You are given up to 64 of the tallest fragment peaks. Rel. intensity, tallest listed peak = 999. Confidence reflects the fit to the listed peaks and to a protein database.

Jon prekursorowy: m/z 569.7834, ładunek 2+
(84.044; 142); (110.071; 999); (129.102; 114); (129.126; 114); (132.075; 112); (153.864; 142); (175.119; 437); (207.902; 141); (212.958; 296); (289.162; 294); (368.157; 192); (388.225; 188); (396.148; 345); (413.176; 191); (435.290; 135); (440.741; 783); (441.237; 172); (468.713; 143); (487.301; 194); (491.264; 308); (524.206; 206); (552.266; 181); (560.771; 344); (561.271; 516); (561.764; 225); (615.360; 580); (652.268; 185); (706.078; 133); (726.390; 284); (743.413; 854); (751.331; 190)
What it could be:
#1 [Formyl]-ETHQQVVNR (90%)
Elemental formula: C46H75N17O17
Theoretical neutral mass: 1137.5527 Da
Mass error: -0.4 ppm
Explained intensity: 77%
Cleavages seen: 8 of 8
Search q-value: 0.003
Source protein: Na(+)/H(+) exchange regulatory cofactor NHE-RF1 (NHERF1, Q3SZK8)
Taxon: Bos taurus
Order taken from the database: none
What each peak is:
(84.044; 142) = immonium E-H2O; (110.071; 999) = immonium H; (129.102; 114) = n/a; (129.126; 114) = n/a; (132.075; 112) = n/a; (153.864; 142) = n/a; (175.119; 437) = y1+; (207.902; 141) = n/a; (212.958; 296) = n/a; (289.162; 294) = y2+; (368.157; 192) = a3+; (388.225; 188) = y3+; (396.148; 345) = b3+; (413.176; 191) = n/a; (435.290; 135) = n/a; (440.741; 783) = y7++; (441.237; 172) = n/a; (468.713; 143) = n/a; (487.301; 194) = y4+; (491.264; 308) = y8++; (524.206; 206) = b4+; (552.266; 181) = n/a; (560.771; 344) = parent-H2O++; (561.271; 516) = parent-NH3++; (561.764; 225) = n/a; (615.360; 580) = y5+; (652.268; 185) = b5+; (706.078; 133) = n/a; (726.390; 284) = y6-NH3+; (743.413; 854) = y6+; (751.331; 190) = b6+

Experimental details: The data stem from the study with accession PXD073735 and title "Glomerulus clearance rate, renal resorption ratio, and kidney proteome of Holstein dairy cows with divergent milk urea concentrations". The specimen is from Bos taurus. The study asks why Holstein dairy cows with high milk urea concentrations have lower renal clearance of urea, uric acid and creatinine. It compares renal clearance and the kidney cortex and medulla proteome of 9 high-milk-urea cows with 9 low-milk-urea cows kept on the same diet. Conditions of this sample: strain: German Holstein; material: kidney cortex and medulla; medium: total mixed ration, 15% crude protein. The enzyme used for digestion was trypsin. These spectra were measured on Q Exactive HF.